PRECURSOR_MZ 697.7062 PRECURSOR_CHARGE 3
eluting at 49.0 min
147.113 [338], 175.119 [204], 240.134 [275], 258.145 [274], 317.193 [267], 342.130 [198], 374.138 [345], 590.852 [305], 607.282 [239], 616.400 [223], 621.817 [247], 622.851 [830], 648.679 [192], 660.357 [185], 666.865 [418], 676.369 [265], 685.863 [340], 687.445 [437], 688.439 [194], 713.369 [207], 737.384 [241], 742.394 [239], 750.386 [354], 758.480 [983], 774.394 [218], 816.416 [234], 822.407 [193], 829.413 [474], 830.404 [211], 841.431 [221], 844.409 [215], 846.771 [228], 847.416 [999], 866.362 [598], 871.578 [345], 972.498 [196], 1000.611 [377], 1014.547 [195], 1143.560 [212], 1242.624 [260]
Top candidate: GSLGKDTTSPM[Oxidation]ELAALEKVK (0.90)
Modified residues: oxidation on M11
Monoisotopic mass: 2090.0929 Da
Matched intensity: 47%
Bonds covered: 7 of 19
Protein: Phosphofurin acidic cluster sorting protein 1 (Pacs1, Q8K212)
Protein's organism: Mus musculus
Assignments:
147.113 [338] = y1, 175.119 [204] = n/a, 240.134 [275] = b3-H2O, 258.145 [274] = b3, 317.193 [267] = n/a, 342.130 [198] = n/a, 374.138 [345] = internal-PM[Oxidation]E, 590.852 [305] = y11-CH4SO++, 607.282 [239] = n/a, 616.400 [223] = y5, 621.817 [247] = n/a, 622.851 [830] = y11++, 648.679 [192] = n/a, 660.357 [185] = n/a, 666.865 [418] = n/a, 676.369 [265] = n/a, 685.863 [340] = n/a, 687.445 [437] = y6, 688.439 [194] = n/a, 713.369 [207] = n/a, 737.384 [241] = n/a, 742.394 [239] = n/a, 750.386 [354] = n/a, 758.480 [983] = y7, 774.394 [218] = n/a, 816.416 [234] = y15-NH3++, 822.407 [193] = n/a, 829.413 [474] = b9-H2O, 830.404 [211] = n/a, 841.431 [221] = n/a, 844.409 [215] = n/a, 846.771 [228] = n/a, 847.416 [999] = b9, 866.362 [598] = n/a, 871.578 [345] = n/a, 972.498 [196] = n/a, 1000.611 [377] = y9, 1014.547 [195] = n/a, 1143.560 [212] = n/a, 1242.624 [260] = n/a

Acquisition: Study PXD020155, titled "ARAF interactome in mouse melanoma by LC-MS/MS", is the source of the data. Sample from Mus musculus. NP40 lysis; anti-ARAF immunoprecipitation with protein-A magnetic beads; on-bead trypsin/LysC digestion; C18 StageTip desalting; nanoLC on a 50 cm C18 column; Q Exactive HF-X, data-dependent top-20 HCD, label-free. Sample details: strain: NRAS-mutated mouse melanoma cells; material: cultured melanoma cells; medium: HAM F-12 with 10% fetal bovine serum; extract: anti-ARAF immunoprecipitation, on-bead tryptic digest. Digestion protease: trypsin. The measurements used Q Exactive HF-X as the mass spectrometer and HCD for fragmentation.